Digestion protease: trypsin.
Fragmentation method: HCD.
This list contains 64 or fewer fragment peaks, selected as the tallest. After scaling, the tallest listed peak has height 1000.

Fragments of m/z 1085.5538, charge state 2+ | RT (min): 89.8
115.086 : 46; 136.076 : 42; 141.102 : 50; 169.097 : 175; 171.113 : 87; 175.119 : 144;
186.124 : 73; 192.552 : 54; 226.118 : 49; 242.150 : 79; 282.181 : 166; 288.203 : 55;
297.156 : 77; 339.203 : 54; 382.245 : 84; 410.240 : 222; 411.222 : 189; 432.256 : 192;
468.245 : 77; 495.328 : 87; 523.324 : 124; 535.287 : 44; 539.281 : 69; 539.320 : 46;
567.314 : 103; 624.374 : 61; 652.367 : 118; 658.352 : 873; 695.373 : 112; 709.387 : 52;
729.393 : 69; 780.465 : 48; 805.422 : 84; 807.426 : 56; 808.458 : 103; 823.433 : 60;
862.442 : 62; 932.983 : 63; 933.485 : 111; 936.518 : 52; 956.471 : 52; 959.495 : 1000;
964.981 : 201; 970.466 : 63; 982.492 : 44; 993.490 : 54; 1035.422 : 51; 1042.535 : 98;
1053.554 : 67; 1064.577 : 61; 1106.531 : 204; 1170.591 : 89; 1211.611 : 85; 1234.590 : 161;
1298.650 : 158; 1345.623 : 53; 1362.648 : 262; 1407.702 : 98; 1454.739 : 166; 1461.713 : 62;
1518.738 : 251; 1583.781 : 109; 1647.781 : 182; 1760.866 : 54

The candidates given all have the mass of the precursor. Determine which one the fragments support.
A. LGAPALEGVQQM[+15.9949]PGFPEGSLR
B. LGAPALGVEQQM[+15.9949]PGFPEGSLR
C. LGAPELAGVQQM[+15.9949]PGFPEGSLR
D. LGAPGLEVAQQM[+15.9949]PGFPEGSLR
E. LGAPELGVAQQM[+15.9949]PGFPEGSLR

A, sequence LGAPALEGVQQM[+15.9949]PGFPEGSLR.

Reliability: 99%
Annotated peaks:
mz,ion
175.12,y1
288.20,y2
432.26,y4
658.35,y6
805.42,y7
862.44,y8
959.50,y9
1106.53,y10
1234.59,y11
1362.65,y12
1461.71,y13
1518.74,y14
1647.78,y15
1760.87,y16
964.98,y18^2+
171.11,b2
242.15,b3
339.20,b4
410.24,b5
523.32,b6
652.37,b7
709.39,b8
808.46,b9
936.52,b10
1064.58,b11
1211.61,b12
1042.54,y10-CH4SO
1170.59,y11-CH4SO
1298.65,y12-CH4SO
1345.62,y12-NH3
1454.74,y14-CH4SO
1583.78,y15-CH4SO
932.98,y18-CH4SO^2+
956.47,y18-NH3^2+
382.25,a5
495.33,a6
624.37,a7
780.47,a9
1053.55,prec-CH4SO^2+
141.10,int(AP-CO)
169.10,int(AP)
226.12,int(GAP)
282.18,int(PAL)
297.16,int(GAPA)
411.22,int(PALE)
468.25,int(PALEG)
567.31,int(PALEGV)
933.49,y18-CH4SO^2+ iso1